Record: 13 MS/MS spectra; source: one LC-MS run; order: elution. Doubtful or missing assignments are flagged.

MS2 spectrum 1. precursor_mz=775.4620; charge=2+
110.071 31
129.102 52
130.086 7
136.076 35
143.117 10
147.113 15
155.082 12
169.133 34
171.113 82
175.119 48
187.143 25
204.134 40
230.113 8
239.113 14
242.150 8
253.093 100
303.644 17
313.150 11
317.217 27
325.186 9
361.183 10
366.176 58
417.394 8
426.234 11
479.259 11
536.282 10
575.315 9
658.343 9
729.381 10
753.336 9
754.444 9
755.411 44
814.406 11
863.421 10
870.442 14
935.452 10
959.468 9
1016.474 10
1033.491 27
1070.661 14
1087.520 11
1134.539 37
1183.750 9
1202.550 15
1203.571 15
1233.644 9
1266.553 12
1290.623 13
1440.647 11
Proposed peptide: DHLLGLKENVIIGK via the M+1 peak, 98%
Assignments: 147.113 y1 | 204.134 y2 | 317.217 y3 | 1070.661 y10 | 1183.750 y11 | 253.093 b2 | 366.176 b3 | 479.259 b4 | 536.282 b5 | 129.102 y1-18 | 130.086 y1-17 | 754.444 y7-18 | 110.071 imm(H)

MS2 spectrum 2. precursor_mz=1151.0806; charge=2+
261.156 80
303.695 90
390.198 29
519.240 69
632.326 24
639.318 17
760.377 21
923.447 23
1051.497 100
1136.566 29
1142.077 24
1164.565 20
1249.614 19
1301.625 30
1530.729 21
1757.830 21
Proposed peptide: IATGEAGGITQHIGAYQIEEGGK via the M+1 peak, 90%
Assignments: 261.156 y3 | 390.198 y4 | 519.240 y5 | 632.326 y6 | 760.377 y7 | 923.447 y8 | 1051.497 y10 | 1301.625 y12 | 1530.729 y14 | 1136.566 b12 | 639.318 b8-18 | 1142.077 prec-17^2

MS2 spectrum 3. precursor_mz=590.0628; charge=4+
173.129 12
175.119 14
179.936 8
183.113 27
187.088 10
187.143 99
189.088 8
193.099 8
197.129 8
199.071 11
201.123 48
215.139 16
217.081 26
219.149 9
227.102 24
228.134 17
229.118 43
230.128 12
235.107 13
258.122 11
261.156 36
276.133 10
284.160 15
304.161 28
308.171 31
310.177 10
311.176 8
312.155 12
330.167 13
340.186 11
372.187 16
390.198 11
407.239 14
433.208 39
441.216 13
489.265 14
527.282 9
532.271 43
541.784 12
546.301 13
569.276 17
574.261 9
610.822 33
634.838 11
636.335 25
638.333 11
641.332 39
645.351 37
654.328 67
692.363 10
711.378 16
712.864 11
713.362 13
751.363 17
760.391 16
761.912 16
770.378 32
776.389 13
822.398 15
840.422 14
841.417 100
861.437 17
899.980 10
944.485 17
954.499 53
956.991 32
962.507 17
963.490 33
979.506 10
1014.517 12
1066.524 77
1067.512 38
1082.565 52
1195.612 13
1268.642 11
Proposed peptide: LGHVTAIHDHPELIADFVENK via the M+2 peak, 99%
Assignments: 261.156 y2 | 390.198 y3 | 489.265 y4 | 636.335 y5 | 751.363 y6 | 822.398 y7 | 308.171 b3 | 407.239 b4 | 944.485 b9 | 654.328 b12^2 | 372.187 y3-18 | 187.088 y3-17^2 | 532.271 b10-18^2

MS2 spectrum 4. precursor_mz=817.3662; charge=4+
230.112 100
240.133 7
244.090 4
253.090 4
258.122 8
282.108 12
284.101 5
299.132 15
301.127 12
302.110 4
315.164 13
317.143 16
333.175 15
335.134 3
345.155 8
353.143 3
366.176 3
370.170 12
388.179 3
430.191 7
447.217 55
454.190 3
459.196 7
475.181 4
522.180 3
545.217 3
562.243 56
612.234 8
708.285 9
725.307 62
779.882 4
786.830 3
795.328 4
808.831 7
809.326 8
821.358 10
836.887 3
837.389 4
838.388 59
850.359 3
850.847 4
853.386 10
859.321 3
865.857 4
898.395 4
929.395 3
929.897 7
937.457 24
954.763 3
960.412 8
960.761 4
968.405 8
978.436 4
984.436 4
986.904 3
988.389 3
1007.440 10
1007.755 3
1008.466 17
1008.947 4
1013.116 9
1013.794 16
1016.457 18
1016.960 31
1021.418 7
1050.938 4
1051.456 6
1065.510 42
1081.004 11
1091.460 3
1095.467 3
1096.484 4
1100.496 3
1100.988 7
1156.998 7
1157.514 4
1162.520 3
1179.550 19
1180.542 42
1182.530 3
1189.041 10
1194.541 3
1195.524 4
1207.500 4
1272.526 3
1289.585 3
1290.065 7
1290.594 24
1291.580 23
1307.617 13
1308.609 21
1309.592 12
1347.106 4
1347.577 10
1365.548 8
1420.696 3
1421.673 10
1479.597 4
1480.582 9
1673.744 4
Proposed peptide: TQSAWNSDSEKPFDDHLQN[+0.9840]GAVLYDNEGK, 95%
Assignments: 333.175 y3 | 447.217 y4 | 562.243 y5 | 725.307 y6 | 838.388 y7 | 937.457 y8 | 1065.510 y10 | 1180.542 y11 | 1308.609 y12 | 1421.673 y13 | 779.882 y14^2 | 1673.744 y15 | 837.389 y15^2 | 1016.960 y18^2 | 1081.004 y19^2 | 1189.041 y21^2 | 1290.065 y23^2 | 1347.106 y24^2 | 898.395 y24^3 | 960.412 y25^3 | 1013.116 y27^3 | 230.112 b2 | 317.143 b3 | 388.179 b4 | 315.164 y3-18 | 430.191 y4-17 | 545.217 y5-17 | 708.285 y6-17 | 821.358 y7-17 | 1162.520 y11-18 | 1290.594 y12-18 | 1291.580 y12-17 | 299.132 b3-18 | 370.170 b4-18 | 244.090 internal-QN[+0.9840] | 253.090 internal-DH | 258.122 internal-AW | 301.127 internal-WN | 345.155 internal-SAW | 366.176 internal-DHL | 459.196 internal-SAWN | 475.181 internal-PFDD | 522.180 internal-YDNE | 612.234 internal-PFDDH

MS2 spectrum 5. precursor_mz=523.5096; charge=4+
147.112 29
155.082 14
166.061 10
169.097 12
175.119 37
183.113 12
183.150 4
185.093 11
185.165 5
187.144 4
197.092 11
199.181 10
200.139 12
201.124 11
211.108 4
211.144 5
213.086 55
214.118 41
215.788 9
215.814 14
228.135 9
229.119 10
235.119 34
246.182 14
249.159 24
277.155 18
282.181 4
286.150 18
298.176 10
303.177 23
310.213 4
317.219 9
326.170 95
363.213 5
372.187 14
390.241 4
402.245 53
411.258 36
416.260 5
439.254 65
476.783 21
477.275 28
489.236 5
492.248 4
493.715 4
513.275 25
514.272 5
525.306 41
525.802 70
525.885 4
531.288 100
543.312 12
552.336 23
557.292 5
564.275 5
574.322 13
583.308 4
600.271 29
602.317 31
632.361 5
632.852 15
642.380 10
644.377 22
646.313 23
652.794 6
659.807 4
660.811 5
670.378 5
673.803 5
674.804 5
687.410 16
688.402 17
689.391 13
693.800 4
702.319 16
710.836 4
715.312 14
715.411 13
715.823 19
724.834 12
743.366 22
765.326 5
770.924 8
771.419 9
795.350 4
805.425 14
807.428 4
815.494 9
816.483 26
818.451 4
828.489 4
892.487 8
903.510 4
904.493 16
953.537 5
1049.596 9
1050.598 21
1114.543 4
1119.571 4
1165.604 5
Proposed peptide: VNIIDTPGHVDFTIEVQR with a calcium ion in place of two protons (+37.947 Da); the site is not settled, 40%; else other, 60%
Assignments: 175.119 y1 | 303.177 y2 | 402.245 y3 | 531.288 y4 | 644.377 y5 | 892.487 y7 | 214.118 b2 | 600.271 b11^2 | 673.803 b12^2 | 286.150 y2-17 | 513.275 y4-18 | 197.092 b2-17 | 715.823 b13-17^2

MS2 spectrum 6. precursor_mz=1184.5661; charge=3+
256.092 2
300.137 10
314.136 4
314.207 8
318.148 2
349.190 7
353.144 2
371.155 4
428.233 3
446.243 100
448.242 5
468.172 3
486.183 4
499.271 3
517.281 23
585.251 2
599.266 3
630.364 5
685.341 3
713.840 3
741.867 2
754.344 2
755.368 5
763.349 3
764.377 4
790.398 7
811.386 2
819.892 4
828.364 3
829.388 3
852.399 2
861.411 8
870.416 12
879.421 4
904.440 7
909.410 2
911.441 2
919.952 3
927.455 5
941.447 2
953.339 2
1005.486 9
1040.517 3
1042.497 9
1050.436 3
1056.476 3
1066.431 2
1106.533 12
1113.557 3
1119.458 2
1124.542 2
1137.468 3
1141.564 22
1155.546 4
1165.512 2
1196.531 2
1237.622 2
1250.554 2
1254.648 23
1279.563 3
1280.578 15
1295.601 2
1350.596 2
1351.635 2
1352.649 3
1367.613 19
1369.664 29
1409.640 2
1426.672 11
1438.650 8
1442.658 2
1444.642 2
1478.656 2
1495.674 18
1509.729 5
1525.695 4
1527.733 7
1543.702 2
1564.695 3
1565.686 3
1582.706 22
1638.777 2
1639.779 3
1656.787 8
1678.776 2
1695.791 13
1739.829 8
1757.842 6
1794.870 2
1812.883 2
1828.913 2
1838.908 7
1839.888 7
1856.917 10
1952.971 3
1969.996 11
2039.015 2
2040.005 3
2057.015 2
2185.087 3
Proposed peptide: TIVFNTNHDVLDGTETVISGASC[+71.0371]TTNC[+57.0215]LAPMAK, 90%
Assignments: 349.190 y3 | 446.243 y4 | 517.281 y5 | 630.364 y6 | 904.440 y8 | 1005.486 y9 | 1106.533 y10 | 1280.578 y11 | 1367.613 y12 | 1438.650 y13 | 1495.674 y14 | 1582.706 y15 | 1695.791 y16 | 1794.870 y17 | 314.207 b3 | 1042.497 b9 | 1141.564 b10 | 1254.648 b11 | 1369.664 b12 | 685.341 b12^2 | 1527.733 b14 | 764.377 b14^2 | 1656.787 b15 | 1757.842 b16 | 879.421 b16^2 | 1856.917 b17 | 1969.996 b18 | 2057.015 b19 | 2185.087 b21 | 428.233 y4-18 | 1350.596 y12-17 | 1478.656 y14-17 | 1564.695 y15-18 | 1565.686 y15-17 | 1678.776 y16-17 | 1124.542 b10-17 | 1237.622 b11-17 | 1352.649 b12-17 | 1509.729 b14-18 | 755.368 b14-18^2 | 1638.777 b15-18 | 1639.779 b15-17 | 819.892 b15-18^2 | 1739.829 b16-18 | 870.416 b16-18^2 | 1838.908 b17-18 | 1839.888 b17-17 | 919.952 b17-18^2 | 1952.971 b18-17 | 2039.015 b19-18 | 2040.005 b19-17 | 1828.913 a17 | 300.137 internal-APM

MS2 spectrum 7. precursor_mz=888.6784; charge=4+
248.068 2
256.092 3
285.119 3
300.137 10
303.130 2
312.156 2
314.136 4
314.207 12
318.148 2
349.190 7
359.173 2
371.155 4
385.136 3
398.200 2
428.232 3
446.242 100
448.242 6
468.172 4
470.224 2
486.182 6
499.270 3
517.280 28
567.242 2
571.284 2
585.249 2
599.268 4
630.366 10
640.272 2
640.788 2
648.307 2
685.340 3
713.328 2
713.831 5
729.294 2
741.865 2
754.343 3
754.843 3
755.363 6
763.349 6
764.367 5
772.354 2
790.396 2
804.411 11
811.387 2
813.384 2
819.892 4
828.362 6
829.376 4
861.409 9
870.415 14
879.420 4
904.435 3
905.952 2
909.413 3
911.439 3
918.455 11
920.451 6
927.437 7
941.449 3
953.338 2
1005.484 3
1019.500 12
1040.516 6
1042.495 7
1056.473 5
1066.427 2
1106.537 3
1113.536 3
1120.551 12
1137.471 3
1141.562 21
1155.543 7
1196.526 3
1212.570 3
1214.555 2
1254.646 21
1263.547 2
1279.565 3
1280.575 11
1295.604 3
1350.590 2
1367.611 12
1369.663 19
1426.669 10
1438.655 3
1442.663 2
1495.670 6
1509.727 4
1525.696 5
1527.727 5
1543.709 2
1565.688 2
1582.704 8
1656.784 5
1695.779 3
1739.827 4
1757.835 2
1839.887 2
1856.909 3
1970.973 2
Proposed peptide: TIVFNTNHDVLDGTETVISGASC[+57.0215]TTNC[+71.0371]LAPMAK, 90%
Assignments: 349.190 y3 | 446.242 y4 | 517.280 y5 | 630.366 y6 | 804.411 y7 | 918.455 y8 | 1019.500 y9 | 1120.551 y10 | 1280.575 y11 | 640.788 y11^2 | 1367.611 y12 | 1438.655 y13 | 1495.670 y14 | 1582.704 y15 | 1695.779 y16 | 314.207 b3 | 1042.495 b9 | 1141.562 b10 | 571.284 b10^2 | 1254.646 b11 | 1369.663 b12 | 685.340 b12^2 | 1527.727 b14 | 764.367 b14^2 | 1656.784 b15 | 1757.835 b16 | 879.420 b16^2 | 1856.909 b17 | 428.232 y4-18 | 1263.547 y11-17 | 1350.590 y12-17 | 1565.688 y15-17 | 1509.727 b14-18 | 755.363 b14-18^2 | 819.892 b15-18^2 | 1739.827 b16-18 | 870.415 b16-18^2 | 1839.887 b17-17 | 920.451 b17-17^2 | 248.068 internal-SC[+57.0215] | 300.137 internal-APM | 303.130 internal-SGAS | 359.173 internal-C[+71.0371]LA

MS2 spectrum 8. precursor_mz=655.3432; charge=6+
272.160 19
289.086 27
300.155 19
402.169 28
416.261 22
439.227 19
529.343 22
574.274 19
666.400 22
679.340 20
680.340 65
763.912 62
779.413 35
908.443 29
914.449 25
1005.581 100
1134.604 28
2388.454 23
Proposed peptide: LSALQGVPVTYVFTHDSIAVGEDGPTHEPIEHLAGLR via the M+1 peak, 60%; else other, 40%
Assignments: 416.261 y4 | 529.343 y5 | 666.400 y6 | 1005.581 y9 | 763.912 y14^2 | 914.449 y17^2 | 272.160 b3

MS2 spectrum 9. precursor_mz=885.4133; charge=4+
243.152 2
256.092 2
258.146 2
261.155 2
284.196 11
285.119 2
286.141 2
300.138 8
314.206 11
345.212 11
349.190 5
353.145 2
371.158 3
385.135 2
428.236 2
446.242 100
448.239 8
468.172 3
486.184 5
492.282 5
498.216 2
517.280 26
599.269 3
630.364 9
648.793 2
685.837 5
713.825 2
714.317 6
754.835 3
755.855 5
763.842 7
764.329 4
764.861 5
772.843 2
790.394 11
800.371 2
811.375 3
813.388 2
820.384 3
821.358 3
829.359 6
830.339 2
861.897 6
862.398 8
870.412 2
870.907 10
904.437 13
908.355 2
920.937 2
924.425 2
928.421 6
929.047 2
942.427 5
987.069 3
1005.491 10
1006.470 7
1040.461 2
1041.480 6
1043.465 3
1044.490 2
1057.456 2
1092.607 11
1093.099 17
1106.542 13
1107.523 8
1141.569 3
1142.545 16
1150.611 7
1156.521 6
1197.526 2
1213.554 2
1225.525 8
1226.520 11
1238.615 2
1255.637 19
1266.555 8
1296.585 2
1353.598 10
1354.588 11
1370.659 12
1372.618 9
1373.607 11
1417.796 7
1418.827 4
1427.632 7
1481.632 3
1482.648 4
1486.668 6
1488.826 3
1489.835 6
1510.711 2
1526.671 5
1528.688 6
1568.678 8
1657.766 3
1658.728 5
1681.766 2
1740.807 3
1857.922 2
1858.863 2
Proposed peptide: TIVFNTN[+0.9840]HDVLDGTETVISGASC[+57.0215]TTNC[+57.0215]LAPMAK, 55%; else TIVFN[+0.9840]TNHDVLDGTETVISGASC[+57.0215]TTNC[+57.0215]LAPMAK, 40%
Positional isomers that this scan does not fully resolve.
Assignments, taking the likeliest candidate: 349.190 y3 | 446.242 y4 | 517.280 y5 | 630.364 y6 | 790.394 y7 | 904.437 y8 | 1005.491 y9 | 1106.542 y10 | 1266.555 y11 | 1353.598 y12 | 1481.632 y14 | 1568.678 y15 | 1681.766 y16 | 1482.648 y28^2 | 314.206 b3 | 1043.465 b9 | 1142.545 b10 | 1255.637 b11 | 1370.659 b12 | 685.837 b12^2 | 764.861 b14^2 | 1657.766 b15 | 1857.922 b17 | 1238.615 b11-17 | 1510.711 b14-18 | 755.855 b14-18^2 | 820.384 b15-18^2 | 1740.807 b16-18 | 870.907 b16-18^2 | 920.937 b17-17^2 | 258.146 internal-ISG | 286.141 internal-LDG | 300.138 internal-APM

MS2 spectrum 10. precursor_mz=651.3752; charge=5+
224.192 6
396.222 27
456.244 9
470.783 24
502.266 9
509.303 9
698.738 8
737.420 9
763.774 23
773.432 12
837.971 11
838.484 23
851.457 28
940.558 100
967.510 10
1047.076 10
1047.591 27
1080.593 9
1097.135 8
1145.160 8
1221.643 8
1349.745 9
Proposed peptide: VGN[+0.9840]ALPLANIPVGTFIHNIELKPGKGAELIR, 50%; else VGNALPLANIPVGTFIHN[+0.9840]IELKPGKGAELIR, 5%; else other, 45%
Positional isomers that this scan does not fully resolve.
Assignments, taking the likeliest candidate: 940.558 y9 | 470.783 y9^2 | 1145.160 y21^2 | 763.774 y21^3 | 456.244 b5 | 737.420 b8 | 851.457 b9 | 396.222 internal-PLAN | 502.266 internal-PVGTF

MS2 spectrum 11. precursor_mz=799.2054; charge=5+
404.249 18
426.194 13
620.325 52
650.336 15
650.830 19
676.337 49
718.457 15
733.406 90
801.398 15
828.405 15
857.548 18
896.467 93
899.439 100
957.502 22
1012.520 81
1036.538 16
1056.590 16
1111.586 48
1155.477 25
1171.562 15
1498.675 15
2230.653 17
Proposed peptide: KDIENEVAIVISGANISGIGKDDGVDSN[+0.9840]GNLYITDGSLK, 35%; else KDIENEVAIVISGAN[+0.9840]ISGIGKDDGVDSNGNLYITDGSLK, 10%; else KDIENEVAIVISGANISGIGKDDGVDSNGNLYITDGSLK via the M+1 peak, 5%; else KDIENEVAIVISGANISGIGKDDGVDSNGN[+0.9840]LYITDGSLK, 5%; else other, 45%
The 1 Da shift has two readings: isotope or deamidation.
Assignments, taking the likeliest candidate: 404.249 y4 | 620.325 y6 | 733.406 y7 | 896.467 y8 | 828.405 b7 | 899.439 b8 | 1012.520 b9 | 1111.586 b10

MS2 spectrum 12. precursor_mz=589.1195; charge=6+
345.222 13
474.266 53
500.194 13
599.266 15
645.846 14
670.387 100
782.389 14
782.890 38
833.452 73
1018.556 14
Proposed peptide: SEVSDVFNAVIDGTDATMLSGESANGKYPVEAVR via the M+1 peak, 55%; else other, 45%
Assignments: 345.222 y3 | 474.266 y4 | 670.387 y6 | 833.452 y7 | 1018.556 y9 | 645.846 y12^2 | 782.389 y15^2 | 500.194 b5-18 | 599.266 b6-18 | 782.890 y15^2 iso1

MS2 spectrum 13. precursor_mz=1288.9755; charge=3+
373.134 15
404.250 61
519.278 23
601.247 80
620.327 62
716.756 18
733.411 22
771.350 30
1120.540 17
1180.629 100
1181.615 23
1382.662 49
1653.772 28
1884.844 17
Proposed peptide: DIENEVAIVISGANISGIGKDDGVDSN[+0.9840]GNLYITDGSLK via the M+1 peak, 50%; else DIENEVAIVISGANISGIGKDDGVDSNGN[+0.9840]LYITDGSLK via the M+1 peak, 5%; else other, 45%
Assignments, taking the likeliest candidate: 404.250 y4 | 519.278 y5 | 620.327 y6 | 733.411 y7 | 1180.629 y11 | 1382.662 y13 | 601.247 b5 | 771.350 b7 | 373.134 internal-ENE

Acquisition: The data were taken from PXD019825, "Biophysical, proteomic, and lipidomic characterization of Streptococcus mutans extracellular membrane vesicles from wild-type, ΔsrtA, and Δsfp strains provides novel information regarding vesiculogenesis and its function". The sample was obtained from Streptococcus mutans serotype C. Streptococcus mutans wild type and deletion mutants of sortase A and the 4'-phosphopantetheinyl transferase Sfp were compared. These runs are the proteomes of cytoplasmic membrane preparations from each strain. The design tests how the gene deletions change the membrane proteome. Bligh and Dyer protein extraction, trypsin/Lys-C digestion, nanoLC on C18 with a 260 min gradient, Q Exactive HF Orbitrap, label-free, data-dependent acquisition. Experimental condition: material: cytoplasmic membrane; medium: Terleckyj defined medium; genotype: srtA deletion. Digestion enzyme: trypsin. Acquisition was done on Q Exactive HF.